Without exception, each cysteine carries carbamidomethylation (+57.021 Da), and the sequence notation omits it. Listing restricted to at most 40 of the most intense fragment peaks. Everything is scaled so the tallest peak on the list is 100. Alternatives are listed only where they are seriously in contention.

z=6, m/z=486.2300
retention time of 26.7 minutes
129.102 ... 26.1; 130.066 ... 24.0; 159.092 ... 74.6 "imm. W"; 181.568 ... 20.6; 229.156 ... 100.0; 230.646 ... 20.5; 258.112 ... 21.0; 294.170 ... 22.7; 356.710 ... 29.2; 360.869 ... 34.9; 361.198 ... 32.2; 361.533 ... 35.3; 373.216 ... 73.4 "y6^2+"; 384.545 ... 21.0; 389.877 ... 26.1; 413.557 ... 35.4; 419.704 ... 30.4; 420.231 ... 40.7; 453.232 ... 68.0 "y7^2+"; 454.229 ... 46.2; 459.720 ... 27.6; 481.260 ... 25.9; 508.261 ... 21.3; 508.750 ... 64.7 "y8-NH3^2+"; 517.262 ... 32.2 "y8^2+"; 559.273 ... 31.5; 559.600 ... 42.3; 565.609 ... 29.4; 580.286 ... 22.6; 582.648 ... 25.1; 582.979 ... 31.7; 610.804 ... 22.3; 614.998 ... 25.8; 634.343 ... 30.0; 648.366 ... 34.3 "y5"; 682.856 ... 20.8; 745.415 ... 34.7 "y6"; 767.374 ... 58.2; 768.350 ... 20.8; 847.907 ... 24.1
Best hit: QCLRYKKPECQSDWQCPGKKRC
Conf.: 0.60
Neutral mass: 2911.336 Da

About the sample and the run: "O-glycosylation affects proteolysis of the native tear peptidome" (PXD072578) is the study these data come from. The sample is from Homo sapiens. Conditions of this sample: material: tear fluid; extract: endogenous peptides (10 kDa filtrate). Protease: none. Mass spectrometer: Orbitrap Eclipse. Fragmentation method: HCD.